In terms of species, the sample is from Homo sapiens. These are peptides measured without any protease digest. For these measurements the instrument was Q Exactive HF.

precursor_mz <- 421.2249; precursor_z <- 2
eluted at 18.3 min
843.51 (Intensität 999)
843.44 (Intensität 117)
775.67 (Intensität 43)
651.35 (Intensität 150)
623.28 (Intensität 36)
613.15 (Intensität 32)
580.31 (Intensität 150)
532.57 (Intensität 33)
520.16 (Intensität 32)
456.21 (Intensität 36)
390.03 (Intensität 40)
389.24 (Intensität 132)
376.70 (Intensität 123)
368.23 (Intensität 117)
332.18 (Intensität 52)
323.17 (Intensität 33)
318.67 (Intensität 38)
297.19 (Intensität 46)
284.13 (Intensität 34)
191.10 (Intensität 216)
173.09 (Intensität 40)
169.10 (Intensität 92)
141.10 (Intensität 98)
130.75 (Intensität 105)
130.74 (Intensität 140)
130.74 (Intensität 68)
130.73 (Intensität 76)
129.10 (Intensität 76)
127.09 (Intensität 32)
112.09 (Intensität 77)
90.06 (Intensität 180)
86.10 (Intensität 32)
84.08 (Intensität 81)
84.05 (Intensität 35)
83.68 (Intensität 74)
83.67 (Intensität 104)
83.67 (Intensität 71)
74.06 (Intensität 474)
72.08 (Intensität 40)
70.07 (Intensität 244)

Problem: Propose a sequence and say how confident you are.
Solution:
1. APKAPDATA (prob. 0.99)

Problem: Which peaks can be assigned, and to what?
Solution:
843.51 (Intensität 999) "?"
843.44 (Intensität 117) "?"
775.67 (Intensität 43) "?"
651.35 (Intensität 150) "b7"
623.28 (Intensität 36) "?"
613.15 (Intensität 32) "?"
580.31 (Intensität 150) "b6"
532.57 (Intensität 33) "?"
520.16 (Intensität 32) "?"
456.21 (Intensität 36) "y5-H2O"
390.03 (Intensität 40) "?"
389.24 (Intensität 132) "?"
376.70 (Intensität 123) "b8++"
368.23 (Intensität 117) "b4"
332.18 (Intensität 52) "?"
323.17 (Intensität 33) "?"
318.67 (Intensität 38) "?"
297.19 (Intensität 46) "b3"
284.13 (Intensität 34) "internal-APD"
191.10 (Intensität 216) "y2"
173.09 (Intensität 40) "y2-H2O"
169.10 (Intensität 92) "b2"
141.10 (Intensität 98) "a2"
130.75 (Intensität 105) "?"
130.74 (Intensität 140) "?"
130.74 (Intensität 68) "?"
130.73 (Intensität 76) "?"
129.10 (Intensität 76) "?"
127.09 (Intensität 32) "?"
112.09 (Intensität 77) "?"
90.06 (Intensität 180) "y1"
86.10 (Intensität 32) "?"
84.08 (Intensität 81) "Imm-K-NH3"
84.05 (Intensität 35) "?"
83.68 (Intensität 74) "?"
83.67 (Intensität 104) "?"
83.67 (Intensität 71) "?"
74.06 (Intensität 474) "Imm-T"
72.08 (Intensität 40) "?"
70.07 (Intensität 244) "Imm-P"

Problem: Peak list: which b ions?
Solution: b2, b3, b4, b6, b7 and b8.

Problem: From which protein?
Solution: Alpha-mannosidase 2C1 (MAN2C1, Q9NTJ4), residues 889 to 897.